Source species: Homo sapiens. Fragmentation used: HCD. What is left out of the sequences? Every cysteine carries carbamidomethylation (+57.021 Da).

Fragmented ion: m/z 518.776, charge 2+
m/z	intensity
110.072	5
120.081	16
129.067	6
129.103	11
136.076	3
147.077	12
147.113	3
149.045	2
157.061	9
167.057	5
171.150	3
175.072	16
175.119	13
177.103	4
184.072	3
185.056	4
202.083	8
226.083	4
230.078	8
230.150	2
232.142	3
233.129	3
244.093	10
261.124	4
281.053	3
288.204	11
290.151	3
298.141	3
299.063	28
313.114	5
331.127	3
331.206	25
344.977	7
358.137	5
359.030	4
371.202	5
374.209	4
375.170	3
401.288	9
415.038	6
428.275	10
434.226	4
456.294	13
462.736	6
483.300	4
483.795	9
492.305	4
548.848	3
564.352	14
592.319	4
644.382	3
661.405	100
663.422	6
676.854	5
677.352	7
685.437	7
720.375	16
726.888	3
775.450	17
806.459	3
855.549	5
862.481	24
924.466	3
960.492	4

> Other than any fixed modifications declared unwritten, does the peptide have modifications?
No.

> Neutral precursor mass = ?
The calculation (m/z − 1.00728) × 2 returns 1035.537 Da.

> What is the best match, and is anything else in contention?
  SSSNPYLIR (prob. 0.99)

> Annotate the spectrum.
661.41 [y5+]; 331.21 [y5++]; 862.48 [y7+]; 775.45 [y6+]; 175.07 [b2+]; 564.35 [y4+]; 175.12 [y1+]; 147.08 [a2+]; 288.20 [y2+]; 244.09 [b3-H2O+]; 401.29 [y3+]; 157.06 [b2-H2O+]; 202.08 [int. SN]; 358.14 [b4-H2O+]; 261.12 [int. PY]; 374.21 [int. PYL]; 375.17 [int. NPY]; 136.08 [imm. Y]; 184.07 [int. SN-H2O]; 233.13 [int. PY-CO]; 644.38 [y5-NH3+]